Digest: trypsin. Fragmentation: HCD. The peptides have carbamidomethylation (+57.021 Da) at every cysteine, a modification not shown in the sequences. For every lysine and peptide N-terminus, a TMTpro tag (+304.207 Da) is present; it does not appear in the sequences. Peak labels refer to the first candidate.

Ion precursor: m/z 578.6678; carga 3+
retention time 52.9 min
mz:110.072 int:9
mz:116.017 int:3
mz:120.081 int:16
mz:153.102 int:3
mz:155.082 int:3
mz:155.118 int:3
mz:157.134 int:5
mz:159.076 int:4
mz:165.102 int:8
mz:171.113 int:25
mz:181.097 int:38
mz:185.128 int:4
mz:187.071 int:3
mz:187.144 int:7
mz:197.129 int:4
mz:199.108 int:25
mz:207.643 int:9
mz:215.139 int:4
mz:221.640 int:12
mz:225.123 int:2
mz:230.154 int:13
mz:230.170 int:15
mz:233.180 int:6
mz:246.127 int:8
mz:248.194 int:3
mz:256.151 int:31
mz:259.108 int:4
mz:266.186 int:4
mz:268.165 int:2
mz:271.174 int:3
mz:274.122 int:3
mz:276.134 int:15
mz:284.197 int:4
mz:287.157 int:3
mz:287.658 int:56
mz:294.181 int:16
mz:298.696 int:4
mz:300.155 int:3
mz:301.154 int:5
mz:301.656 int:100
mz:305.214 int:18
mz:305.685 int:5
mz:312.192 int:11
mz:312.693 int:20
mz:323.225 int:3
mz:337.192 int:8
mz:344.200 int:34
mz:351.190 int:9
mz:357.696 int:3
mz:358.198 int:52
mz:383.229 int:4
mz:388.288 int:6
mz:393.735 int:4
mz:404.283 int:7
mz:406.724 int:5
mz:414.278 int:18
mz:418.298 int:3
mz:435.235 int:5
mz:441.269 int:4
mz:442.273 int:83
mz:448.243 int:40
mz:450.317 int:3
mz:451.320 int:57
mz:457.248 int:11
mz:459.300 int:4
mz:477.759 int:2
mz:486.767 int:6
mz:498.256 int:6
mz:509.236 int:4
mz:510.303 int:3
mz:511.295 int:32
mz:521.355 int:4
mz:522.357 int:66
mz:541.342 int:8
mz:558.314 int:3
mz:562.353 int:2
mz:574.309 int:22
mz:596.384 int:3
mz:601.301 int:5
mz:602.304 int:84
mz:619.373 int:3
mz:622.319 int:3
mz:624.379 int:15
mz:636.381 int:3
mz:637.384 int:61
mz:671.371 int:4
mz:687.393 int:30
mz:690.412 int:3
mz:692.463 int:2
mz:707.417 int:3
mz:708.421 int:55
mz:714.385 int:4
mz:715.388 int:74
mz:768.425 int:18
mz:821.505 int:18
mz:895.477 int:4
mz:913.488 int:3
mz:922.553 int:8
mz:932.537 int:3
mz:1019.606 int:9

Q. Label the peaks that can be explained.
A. 301.66 b2++; 602.30 b2+; 442.27 b1+; 715.39 b3+; 522.36 y2+; 637.38 y3+; 451.32 y1+; 708.42 y4+; 358.20 b3++; 448.24 b5-H2O++; 181.10 int PT-H2O; 687.39 a3+; 199.11 int PT; 171.11 int PT-CO; 574.31 a2+; 305.21 whole tag; 414.28 a1+; 821.51 y5+; 294.18 int LPT-H2O; 221.64 b1++; 312.19 int LPT; 457.25 b5++; 110.07 imm H; 1019.61 y7+; 922.55 y6+; 246.13 int CL-CO; 187.14 int TL-CO; 498.26 int PTLAD; 406.72 b4++; 157.13 int LA-CO; 159.08 int AD-CO; 197.13 int TL-H2O; 215.14 int TL; 383.23 int PTLA; 895.48 b5-H2O+; 185.13 int LA; 274.12 int CL; 619.37 y3-H2O+; 187.07 int AD; 913.49 b5+; 300.16 int LAD; 690.41 y4-H2O+; 510.30 y7++

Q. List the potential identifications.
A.
- HCLPTLADAK | 99%

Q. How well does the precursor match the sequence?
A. The calculated m/z comes out at 578.6670, for an error of +1.4 ppm.

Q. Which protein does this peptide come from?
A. BRCA1-A complex subunit RAP80 (UIMC1, Q96RL1, Homo sapiens), residues 256 to 265.